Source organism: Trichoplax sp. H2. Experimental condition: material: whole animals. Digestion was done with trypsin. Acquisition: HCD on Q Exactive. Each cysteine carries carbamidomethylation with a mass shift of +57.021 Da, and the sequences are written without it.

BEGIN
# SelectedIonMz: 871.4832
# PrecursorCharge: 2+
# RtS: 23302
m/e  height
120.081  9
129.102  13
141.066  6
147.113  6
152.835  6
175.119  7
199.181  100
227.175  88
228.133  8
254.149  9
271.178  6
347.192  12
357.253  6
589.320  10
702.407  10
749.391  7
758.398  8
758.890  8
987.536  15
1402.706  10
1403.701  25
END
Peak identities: 147.113 (y1 +K); 347.192 (y3 +AE); 589.320 (y5 +EL); 702.407 (y6 +L); 987.536 (y9 +GDI); 1402.706 (y13); 758.398 (y14++ +I); 227.175 (b2 +LL); 129.102 (y1-H2O); 749.391 (y14-H2O++); 199.181 (a2)
Candidates:
- LLIGTQEGDILELAEK (0.90)
Precursor error: +0.5 ppm
Share of listed intensity explained: 75%
Bonds covered: 7 of 15
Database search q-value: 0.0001
Protein match: Echinoderm microtubule-associated protein-like 6 (TRIADDRAFT_51163, B3SCP1)
Location: 1675-1690
Neutral mass: 1740.952 Da